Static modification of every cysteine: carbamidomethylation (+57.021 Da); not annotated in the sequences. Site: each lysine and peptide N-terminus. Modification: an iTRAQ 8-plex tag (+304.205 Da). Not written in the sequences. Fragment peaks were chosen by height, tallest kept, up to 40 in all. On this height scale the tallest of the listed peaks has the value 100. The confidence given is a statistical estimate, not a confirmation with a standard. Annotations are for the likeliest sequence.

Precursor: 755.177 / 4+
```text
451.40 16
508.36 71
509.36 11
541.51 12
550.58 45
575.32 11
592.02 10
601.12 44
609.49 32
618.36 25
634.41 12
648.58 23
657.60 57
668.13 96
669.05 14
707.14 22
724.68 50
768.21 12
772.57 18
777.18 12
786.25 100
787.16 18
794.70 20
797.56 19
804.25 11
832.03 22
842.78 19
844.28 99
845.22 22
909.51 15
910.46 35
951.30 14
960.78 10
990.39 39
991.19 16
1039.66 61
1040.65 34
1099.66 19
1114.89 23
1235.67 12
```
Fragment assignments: 451.40 is y(1); 508.36 is y(2); 609.49 is y(3); 772.57 is y(4); 1099.66 is y(7); 550.58 is y(7)(2+); 601.12 is y(8)(2+); 657.60 is y(9)(2+); 707.14 is y(10)(2+); 786.25 is y(12)(2+); 842.78 is y(13)(2+); 990.39 is y(16)(2+); 634.41 is b(3); 797.56 is b(4); 910.46 is b(5); 1039.66 is b(6); 1235.67 is b(8); 668.13 is b(9)(2+); 724.68 is b(10)(2+); 909.51 is b(14)(2+); 777.18 is y(12)-18(2+); 794.70 is b(12)-18(2+); 844.28 is b(13)-18(2+); 951.30 is b(15)-18(2+); 1114.89 is b(18)-18(2+); 509.36 is y(2) isotope; 1040.65 is b(6) isotope
Proposed sequence: VTEYLEPVVLGTVITPTEYTGK
Posterior probability: 99%
Alternative assignments: none found
PTMs: only the fixed ones; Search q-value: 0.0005; Protein: Similar to expressed sequence AA407526 isoform a (Predicted) (Guf1, A6JD91); Location: 456-477

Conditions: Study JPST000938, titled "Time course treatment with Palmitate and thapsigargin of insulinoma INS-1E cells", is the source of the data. Sample organism: Rattus rattus. Sample details: material: INS-1E insulinoma cells; strain: INS-1E. Peptides were produced with trypsin as the protease. The spectra come from LTQ Orbitrap Velos, and fragmentation was by CID. Fragment masses are of low resolution, good to about 0.5 m/z.